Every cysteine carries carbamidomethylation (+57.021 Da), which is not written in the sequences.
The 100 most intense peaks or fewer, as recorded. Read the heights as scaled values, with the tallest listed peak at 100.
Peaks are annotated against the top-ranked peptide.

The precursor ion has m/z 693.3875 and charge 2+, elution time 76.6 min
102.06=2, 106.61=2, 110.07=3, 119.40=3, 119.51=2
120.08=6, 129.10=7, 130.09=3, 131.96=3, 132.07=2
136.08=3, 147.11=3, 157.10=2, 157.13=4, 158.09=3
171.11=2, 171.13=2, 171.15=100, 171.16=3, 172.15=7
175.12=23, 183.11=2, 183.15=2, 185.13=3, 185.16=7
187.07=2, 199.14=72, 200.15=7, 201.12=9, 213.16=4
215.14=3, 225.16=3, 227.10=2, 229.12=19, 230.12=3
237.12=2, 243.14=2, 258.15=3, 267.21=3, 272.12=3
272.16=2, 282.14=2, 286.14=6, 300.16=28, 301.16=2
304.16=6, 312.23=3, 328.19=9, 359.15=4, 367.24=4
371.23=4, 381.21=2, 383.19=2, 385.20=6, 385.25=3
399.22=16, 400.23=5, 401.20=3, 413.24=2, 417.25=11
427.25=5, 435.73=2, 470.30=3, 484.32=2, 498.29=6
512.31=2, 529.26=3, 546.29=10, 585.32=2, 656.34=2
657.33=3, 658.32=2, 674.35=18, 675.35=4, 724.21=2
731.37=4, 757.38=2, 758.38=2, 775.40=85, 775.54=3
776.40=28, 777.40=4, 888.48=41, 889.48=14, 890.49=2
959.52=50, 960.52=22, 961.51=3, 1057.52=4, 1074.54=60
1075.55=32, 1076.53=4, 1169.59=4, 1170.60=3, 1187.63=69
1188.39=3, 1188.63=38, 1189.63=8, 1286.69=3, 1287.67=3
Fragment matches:
m/z 175.12: y1 +R
m/z 304.16: y2 +E
m/z 417.25: y3 +L
m/z 546.29: y4 +E
m/z 674.35: y5 +Q
m/z 775.40: y6 +T
m/z 888.48: y7 +I
m/z 959.52: y8 +A
m/z 1074.54: y9 +D
m/z 1187.63: y10 +L
m/z 1286.69: y11 +V
m/z 199.14: b2 +VV
m/z 312.23: b3 +L
m/z 427.25: b4 +D
m/z 498.29: b5 +A
m/z 158.09: y1-NH3
m/z 529.26: y4-NH3
m/z 656.34: y5-H2O
m/z 657.33: y5-NH3
m/z 757.38: y6-H2O
m/z 435.73: y7-H2O++
m/z 1057.52: y9-NH3
m/z 585.32: y10-H2O++
m/z 171.15: a2
m/z 470.30: a5
m/z 157.13: AI-CO internal
m/z 185.13: AI internal
m/z 185.16: VL-CO internal
m/z 187.07: DA internal
m/z 201.12: LD-CO internal
m/z 213.16: VL internal
m/z 215.14: IT internal
m/z 229.12: LD internal
m/z 243.14: EL internal
m/z 300.16: LDA internal
m/z 328.19: VLD internal
m/z 359.15: TQE internal
m/z 399.22: VLDA internal
m/z 401.20: DAIT internal
m/z 413.24: LDAI internal
m/z 102.06: imm(E)
m/z 172.15: a2 iso1
m/z 200.15: b2 iso1
m/z 230.12: LD internal iso1
m/z 301.16: LDA internal iso1
m/z 400.23: VLDA internal iso1
m/z 675.35: y5 iso1
m/z 758.38: y6-H2O iso1
m/z 776.40: y6 iso1
m/z 777.40: y6 iso2
m/z 889.48: y7 iso1
m/z 890.49: y7 iso2
m/z 960.52: y8 iso1
m/z 1075.55: y9 iso1
m/z 1188.63: y10 iso1
m/z 1189.63: y10 iso2
Suggested sequence: VVLDAITQELER
Reliability: 99%
Mods: none
Molecular formula: C60H104N16O21
Mass error: +3.1 ppm
Intensity explained: 87%
Backbone bonds with an ion: 11 of 11
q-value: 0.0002
Species: Homo sapiens
Precursor neutral mass: 1384.760 Da
Stretches of unproven order: none

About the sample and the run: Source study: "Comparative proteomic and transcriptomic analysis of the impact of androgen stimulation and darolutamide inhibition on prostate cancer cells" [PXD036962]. The sample was taken from Homo sapiens. VCaP cells lysed in 5% SDS, trypsin digestion (S-trap), high-pH reverse phase fractionation into 6 fractions, 2 h nanoLC-MS/MS on Q Exactive Plus, label-free quantification with MaxQuant. Recorded for this sample: strain: VCaP; material: prostate cancer cell line. Proteins were subjected to digestion with trypsin. Instrument: Q Exactive Plus (fragmentation by HCD).